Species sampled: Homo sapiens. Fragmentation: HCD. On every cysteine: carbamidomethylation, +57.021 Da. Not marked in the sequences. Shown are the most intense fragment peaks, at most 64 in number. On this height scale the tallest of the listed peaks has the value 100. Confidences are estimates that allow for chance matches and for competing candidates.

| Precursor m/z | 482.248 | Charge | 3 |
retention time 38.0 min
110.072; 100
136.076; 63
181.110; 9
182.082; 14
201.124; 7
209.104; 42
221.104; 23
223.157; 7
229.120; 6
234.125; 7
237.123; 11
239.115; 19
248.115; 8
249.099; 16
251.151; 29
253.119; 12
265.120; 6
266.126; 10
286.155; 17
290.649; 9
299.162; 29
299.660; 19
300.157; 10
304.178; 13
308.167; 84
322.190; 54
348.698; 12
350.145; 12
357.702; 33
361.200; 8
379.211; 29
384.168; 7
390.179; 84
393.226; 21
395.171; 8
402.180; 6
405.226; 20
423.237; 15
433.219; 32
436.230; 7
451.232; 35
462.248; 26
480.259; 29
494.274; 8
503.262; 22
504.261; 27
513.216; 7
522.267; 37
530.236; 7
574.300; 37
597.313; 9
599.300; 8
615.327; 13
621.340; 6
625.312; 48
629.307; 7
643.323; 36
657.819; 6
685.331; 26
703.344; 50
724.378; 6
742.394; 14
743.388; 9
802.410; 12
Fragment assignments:
m/z 182.082: y1 +Y
m/z 253.119: y2 +A
m/z 390.179: y3 +H
m/z 503.262: y4 +L
m/z 574.300: y5 +A
m/z 703.344: y6 +E
m/z 802.410: y7 +V
m/z 379.211: b3 +LQH
m/z 480.259: b4 +T
m/z 643.323: b5 +Y
m/z 742.394: b6 +V
m/z 685.331: y6-H2O
m/z 361.200: b3-H2O
m/z 462.248: b4-H2O
m/z 625.312: b5-H2O
m/z 724.378: b6-H2O
m/z 615.327: a5
m/z 181.110: internal-HA-CO
m/z 201.124: internal-VE-CO
m/z 209.104: internal-HA
m/z 221.104: internal-HT-H2O
m/z 223.157: internal-LH-CO
m/z 229.120: internal-VE
m/z 237.123: internal-TY-CO
m/z 239.115: internal-HT
m/z 251.151: internal-LH
m/z 265.120: internal-TY
m/z 266.126: internal-QH
m/z 300.157: internal-VEA
m/z 322.190: internal-ALH
m/z 384.168: internal-HTY-H2O
m/z 393.226: internal-ALHA
m/z 402.180: internal-HTY
m/z 451.232: internal-EALH
m/z 530.236: internal-QHTY
m/z 110.072: immonium H
m/z 136.076: immonium Y
Match: LQHTYVEALHAY
Chance of being right: 98%
Lower-ranked matches: none found
Modifications: none
Calculated mass: 1443.7147 Da
Bond coverage: 9 of 11
Source protein: Oxysterols receptor LXR-alpha (NR1H3, Q13133)
Protein's organism: Homo sapiens
Precursor neutral mass: 1443.722 Da
Residues the ladder does not order: L1-H3